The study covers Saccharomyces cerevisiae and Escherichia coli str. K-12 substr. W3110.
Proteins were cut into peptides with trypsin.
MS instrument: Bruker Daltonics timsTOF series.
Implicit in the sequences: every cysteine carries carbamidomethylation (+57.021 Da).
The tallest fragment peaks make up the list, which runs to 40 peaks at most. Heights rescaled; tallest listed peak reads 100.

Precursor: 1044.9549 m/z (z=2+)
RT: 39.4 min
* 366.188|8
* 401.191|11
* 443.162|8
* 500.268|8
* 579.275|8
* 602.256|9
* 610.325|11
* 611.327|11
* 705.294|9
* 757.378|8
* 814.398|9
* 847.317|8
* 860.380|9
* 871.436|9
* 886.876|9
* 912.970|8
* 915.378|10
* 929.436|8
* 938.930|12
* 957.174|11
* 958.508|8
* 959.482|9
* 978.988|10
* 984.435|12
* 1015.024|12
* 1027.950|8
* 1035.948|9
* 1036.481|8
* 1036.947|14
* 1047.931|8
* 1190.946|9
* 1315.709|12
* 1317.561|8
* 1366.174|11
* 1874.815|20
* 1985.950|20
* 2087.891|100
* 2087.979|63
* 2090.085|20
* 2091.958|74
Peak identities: y5 610.325, y6 757.378, y7 814.398, y16-NH3++ 915.378, y8 929.436, precursor-H2O++ 1035.948, y11 1317.561
ID: IEDGLDESDWDGFAYQTK
Chance of being right: 90%
Alternatives: nothing close
Formula: C92H129N21O35
Precursor mass error: -0.4 ppm
Bond coverage: 5 of 17
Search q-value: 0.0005
Organism: Escherichia coli
Precursor neutral mass: 2087.895 Da